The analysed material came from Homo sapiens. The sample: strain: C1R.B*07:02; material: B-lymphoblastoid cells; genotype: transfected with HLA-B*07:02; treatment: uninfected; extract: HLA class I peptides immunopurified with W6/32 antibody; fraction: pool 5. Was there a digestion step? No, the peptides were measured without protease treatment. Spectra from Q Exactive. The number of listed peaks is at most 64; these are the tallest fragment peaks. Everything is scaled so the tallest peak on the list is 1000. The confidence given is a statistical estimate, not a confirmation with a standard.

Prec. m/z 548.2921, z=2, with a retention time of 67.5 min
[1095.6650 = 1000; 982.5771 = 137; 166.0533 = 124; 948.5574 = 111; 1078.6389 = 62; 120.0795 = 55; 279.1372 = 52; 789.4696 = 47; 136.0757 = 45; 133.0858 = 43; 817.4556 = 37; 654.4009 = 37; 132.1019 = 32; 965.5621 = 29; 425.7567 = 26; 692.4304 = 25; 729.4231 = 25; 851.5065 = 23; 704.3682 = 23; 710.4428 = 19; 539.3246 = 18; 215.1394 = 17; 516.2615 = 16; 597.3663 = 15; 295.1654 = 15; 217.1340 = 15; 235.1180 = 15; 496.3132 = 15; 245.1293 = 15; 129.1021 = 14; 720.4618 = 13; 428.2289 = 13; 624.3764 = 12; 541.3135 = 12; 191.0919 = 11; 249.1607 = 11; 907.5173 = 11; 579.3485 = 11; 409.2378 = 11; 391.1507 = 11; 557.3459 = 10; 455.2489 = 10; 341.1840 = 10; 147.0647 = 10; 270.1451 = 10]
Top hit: APTAYSLLIM(ox) - 0.90
PTMs: oxidation on M10
Calculated mass: 1094.5682 Da
Mass error: +1.3 ppm
Matched intensity: 14%
Cleavages seen: 5 of 9
Protein's organism: Homo sapiens
Measured neutral mass: 1094.570 Da
Order not fixed by the main ion series: A1-T3, Y5-L7
Marked peaks: 166.0533 y(1); 279.1372 y(2); 270.1451 b(3); 341.1840 b(4); 704.3682 b(7); 817.4556 b(8); 215.1394 y(2)-CH4SO; 136.0757 immonium Y